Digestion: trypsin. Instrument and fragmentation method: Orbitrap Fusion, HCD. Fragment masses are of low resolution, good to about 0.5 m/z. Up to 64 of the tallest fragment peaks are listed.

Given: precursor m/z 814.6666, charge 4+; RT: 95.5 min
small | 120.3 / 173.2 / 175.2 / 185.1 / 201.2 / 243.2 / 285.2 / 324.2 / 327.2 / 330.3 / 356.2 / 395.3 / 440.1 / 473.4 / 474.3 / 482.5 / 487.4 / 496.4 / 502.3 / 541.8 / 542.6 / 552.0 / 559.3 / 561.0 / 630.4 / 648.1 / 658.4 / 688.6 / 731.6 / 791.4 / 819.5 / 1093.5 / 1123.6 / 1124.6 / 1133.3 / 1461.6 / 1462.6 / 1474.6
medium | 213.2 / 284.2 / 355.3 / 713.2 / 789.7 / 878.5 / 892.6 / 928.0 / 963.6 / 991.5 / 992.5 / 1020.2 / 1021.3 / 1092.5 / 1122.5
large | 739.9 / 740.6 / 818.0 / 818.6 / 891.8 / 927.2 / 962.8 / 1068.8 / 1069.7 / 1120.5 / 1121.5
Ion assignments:
175.2 y1 +R
541.8 y8++
648.1 y10++ +PD
739.9 y12++ +PS
789.7 y13++ +V
818.0 y14++ +G
891.8 y15++ +F
927.2 y16++ +A
962.8 y17++ +A
1020.2 y18++ +D
1068.8 y19++ +P
1133.3 y20++ +E
791.4 b7
878.5 b8 +S
991.5 b9 +L
496.4 b9++
1120.5 b10 +E
561.0 b10++
1474.6 b14
1461.6 y12-NH3
1092.5 a10
992.5 b9 isotope
1121.5 b10 isotope
1462.6 y12-NH3 isotope
Best match: VGDK[Acetyl]TTFSLEPDAAFGVPSPDLIQYFSRR
Assignment confidence: 25%
Lower-ranked matches: [Acetyl]-VGDKTTFSLEPDAAFGVPSPDLIQYFSRR (confidence 20%)
Same sequence; the site is what is uncertain.